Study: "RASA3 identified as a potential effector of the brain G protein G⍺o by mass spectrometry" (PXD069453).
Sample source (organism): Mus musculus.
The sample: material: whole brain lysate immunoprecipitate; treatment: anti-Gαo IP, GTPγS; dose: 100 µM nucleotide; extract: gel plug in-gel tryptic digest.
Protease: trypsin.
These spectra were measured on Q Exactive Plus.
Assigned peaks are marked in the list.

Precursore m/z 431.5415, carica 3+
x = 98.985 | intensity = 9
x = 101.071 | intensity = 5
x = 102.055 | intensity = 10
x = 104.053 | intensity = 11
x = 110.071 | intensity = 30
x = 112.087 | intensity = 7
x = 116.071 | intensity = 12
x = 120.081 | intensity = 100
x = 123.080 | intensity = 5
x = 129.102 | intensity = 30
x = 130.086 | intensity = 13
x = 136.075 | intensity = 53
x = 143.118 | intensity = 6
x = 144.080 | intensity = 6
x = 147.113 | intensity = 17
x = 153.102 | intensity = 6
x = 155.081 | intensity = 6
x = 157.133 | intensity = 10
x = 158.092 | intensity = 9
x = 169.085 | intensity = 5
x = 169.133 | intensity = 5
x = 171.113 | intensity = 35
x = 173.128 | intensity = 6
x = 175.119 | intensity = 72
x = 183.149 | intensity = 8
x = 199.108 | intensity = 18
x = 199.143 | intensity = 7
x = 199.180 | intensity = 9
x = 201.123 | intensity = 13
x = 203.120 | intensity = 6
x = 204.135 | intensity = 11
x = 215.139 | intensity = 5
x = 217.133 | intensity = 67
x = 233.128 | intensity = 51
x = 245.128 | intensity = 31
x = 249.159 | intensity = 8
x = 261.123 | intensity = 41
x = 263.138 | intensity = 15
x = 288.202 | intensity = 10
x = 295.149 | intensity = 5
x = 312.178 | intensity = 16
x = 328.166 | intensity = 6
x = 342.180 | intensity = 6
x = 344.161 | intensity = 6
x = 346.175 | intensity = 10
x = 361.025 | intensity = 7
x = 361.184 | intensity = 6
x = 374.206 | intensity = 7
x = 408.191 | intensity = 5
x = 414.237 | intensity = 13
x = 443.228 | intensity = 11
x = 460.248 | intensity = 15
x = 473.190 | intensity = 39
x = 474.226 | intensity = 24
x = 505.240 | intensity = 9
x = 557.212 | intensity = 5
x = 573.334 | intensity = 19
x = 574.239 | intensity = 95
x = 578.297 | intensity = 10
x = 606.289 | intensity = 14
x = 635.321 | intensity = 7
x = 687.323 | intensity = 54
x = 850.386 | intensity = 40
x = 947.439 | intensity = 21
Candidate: unknown
Measured neutral mass: 1291.603 Da